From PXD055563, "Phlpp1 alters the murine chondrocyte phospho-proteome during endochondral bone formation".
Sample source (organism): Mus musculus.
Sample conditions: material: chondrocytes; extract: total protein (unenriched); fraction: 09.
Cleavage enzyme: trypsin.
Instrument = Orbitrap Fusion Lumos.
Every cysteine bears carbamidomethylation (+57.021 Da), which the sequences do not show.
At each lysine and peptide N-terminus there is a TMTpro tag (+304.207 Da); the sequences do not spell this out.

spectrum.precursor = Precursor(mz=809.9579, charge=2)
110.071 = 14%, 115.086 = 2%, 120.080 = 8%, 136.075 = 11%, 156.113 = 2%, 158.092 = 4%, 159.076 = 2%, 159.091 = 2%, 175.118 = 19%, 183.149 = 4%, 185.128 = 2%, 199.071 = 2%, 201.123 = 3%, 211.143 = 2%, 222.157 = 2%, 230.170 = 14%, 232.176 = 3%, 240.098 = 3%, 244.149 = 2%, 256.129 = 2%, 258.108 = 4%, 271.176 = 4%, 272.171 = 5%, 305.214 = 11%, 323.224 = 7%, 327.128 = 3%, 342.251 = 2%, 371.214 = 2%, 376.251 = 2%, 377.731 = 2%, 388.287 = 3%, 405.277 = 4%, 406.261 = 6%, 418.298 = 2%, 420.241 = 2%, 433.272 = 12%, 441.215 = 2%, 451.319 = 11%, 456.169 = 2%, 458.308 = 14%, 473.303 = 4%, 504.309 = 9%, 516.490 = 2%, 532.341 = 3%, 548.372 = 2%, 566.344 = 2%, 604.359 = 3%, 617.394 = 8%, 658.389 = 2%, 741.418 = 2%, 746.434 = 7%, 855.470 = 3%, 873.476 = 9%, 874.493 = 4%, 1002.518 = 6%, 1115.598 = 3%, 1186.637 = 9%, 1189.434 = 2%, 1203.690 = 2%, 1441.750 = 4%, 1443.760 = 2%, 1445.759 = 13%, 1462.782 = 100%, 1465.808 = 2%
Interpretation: QALEQSAEGLIR [almost certain, 99%]
Formula: C63[13C]7H120N18[15N]2O23
Theoretical neutral mass: 1617.9011 Da
Error: +0.1 ppm
Bond coverage: 8 of 11
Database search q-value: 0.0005
Species: Mus musculus
Order not fixed by the main ion series: A7-E8, G9-I11
Peak assignments: 158.092 y(1)-NH3, 175.118 y(1), 240.098 int(AEG-H2O), 258.108 int(AEG), 271.176 y(2)-NH3, 305.214 tag ion, 405.277 a(1), 433.272 b(1), 458.308 y(4), 504.309 b(2), 617.394 b(3), 658.389 y(6), 746.434 b(4), 855.470 y(8)-H2O, 873.476 y(8), 874.493 b(5), 1002.518 y(9), 1115.598 y(10), 1186.637 y(11)